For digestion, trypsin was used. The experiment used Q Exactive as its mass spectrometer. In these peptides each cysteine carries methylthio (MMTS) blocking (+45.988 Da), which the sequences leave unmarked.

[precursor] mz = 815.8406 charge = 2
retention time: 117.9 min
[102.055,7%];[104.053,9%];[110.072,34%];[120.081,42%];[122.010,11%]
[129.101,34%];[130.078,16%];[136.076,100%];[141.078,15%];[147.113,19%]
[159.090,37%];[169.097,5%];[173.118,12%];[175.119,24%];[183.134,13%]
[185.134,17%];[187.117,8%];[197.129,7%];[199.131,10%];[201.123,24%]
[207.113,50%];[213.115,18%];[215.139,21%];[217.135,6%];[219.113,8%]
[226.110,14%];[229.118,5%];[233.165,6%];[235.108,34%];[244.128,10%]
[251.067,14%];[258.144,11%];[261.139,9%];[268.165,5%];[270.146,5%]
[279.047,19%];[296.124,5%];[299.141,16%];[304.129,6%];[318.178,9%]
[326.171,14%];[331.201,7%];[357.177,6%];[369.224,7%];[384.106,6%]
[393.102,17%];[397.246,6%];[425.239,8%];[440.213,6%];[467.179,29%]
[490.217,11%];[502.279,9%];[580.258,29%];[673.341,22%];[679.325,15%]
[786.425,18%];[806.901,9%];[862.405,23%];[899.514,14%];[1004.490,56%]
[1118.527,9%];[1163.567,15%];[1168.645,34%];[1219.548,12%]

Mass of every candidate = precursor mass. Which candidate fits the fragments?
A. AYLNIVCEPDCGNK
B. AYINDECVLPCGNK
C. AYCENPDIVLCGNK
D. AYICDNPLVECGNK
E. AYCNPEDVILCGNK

Candidate C. Number of matched b and y ions: 4 for A, 4 for B, 9 for C, 4 for D and 6 for E.

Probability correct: 99%
Fragment annotation: 147.113: y1; 318.178: y3; 467.179: y4; 580.258: y5; 679.325: y6; 1004.490: y9; 1118.527: y10; 235.108: b2; 384.106: b3; 129.101: y1-H2O; 244.128: y2-NH3; 207.113: a2; 326.171: int(PDI); 425.239: int(PDIV); 440.213: int(NPDI); 102.055: immonium E; 136.076: immonium Y